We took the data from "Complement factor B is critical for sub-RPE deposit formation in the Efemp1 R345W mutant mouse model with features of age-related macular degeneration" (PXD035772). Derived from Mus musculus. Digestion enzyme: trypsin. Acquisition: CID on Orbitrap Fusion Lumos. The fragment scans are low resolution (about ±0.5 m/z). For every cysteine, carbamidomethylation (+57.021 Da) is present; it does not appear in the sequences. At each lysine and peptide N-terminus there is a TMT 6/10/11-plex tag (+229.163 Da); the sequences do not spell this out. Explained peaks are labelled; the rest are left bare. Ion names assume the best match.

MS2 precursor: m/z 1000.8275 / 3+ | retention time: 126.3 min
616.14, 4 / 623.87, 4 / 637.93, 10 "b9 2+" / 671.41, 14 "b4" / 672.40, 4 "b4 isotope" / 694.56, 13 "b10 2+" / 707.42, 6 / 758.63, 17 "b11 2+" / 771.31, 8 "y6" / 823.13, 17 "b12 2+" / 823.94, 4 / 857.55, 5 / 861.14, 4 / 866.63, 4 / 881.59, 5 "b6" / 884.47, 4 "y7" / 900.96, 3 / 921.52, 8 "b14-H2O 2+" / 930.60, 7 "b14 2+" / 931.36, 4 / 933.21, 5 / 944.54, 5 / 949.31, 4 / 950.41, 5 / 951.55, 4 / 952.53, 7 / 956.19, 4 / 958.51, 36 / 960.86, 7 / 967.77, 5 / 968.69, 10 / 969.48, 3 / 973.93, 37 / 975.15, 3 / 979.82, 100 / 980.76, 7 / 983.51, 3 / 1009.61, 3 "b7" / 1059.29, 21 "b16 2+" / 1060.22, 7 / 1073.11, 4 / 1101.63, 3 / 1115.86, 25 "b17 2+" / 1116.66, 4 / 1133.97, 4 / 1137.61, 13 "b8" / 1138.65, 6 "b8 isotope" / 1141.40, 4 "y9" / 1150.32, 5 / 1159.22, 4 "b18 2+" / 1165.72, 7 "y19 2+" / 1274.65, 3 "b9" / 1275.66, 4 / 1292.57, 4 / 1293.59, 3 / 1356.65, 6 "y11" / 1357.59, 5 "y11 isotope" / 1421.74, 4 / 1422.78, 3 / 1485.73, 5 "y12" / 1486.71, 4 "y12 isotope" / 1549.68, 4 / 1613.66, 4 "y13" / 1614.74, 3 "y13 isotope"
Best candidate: AQLEPLQQHLQESQQEISSM[Oxidation]QM[Oxidation]R 0.99
PTMs: oxidation on M20 and oxidation on M22
Error: -1.2 ppm
Backbone bonds with an ion: 12 of 22
Measured neutral mass: 2999.461 Da